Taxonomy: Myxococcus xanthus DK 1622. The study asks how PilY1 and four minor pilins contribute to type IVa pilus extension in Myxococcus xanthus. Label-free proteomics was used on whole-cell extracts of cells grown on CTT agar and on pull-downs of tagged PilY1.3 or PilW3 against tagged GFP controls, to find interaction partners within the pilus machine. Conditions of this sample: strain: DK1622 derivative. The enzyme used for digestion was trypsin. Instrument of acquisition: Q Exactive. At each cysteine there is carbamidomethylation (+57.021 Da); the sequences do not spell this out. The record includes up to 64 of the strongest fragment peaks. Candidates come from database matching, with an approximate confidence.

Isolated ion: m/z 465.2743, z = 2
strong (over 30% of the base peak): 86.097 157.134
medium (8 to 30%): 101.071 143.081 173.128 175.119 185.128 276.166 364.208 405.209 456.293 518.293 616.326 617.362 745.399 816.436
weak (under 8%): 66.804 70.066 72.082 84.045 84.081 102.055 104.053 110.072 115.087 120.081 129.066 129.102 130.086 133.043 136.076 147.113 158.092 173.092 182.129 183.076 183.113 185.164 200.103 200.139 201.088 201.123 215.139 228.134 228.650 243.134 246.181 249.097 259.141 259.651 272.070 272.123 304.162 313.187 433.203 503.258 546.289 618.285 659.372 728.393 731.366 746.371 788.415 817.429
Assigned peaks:
175.119  y1
276.166  y2
405.209  y3
518.293  y4
259.651  y4^2
617.362  y5
185.128  b2
313.187  b3
158.092  y1-17
259.141  y2-17
728.393  y6-17
364.208  y6-18^2
157.134  a2
200.103  internal-AQ
200.139  internal-QV-28
215.139  internal-IE-28
228.134  internal-QV
243.134  internal-IE
72.082  Imm-V
84.045  Imm-E-18
86.097  Imm-L/I
101.071  Imm-Q
102.055  Imm-E
Sequences that fit: {"LAQVIETR": 0.99}
Formula: C40H72N12O13 | Precursor mass error: -0.1 ppm | Cleavages seen: 6 of 7 | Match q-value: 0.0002 | Precursor neutral mass: 928.534 Da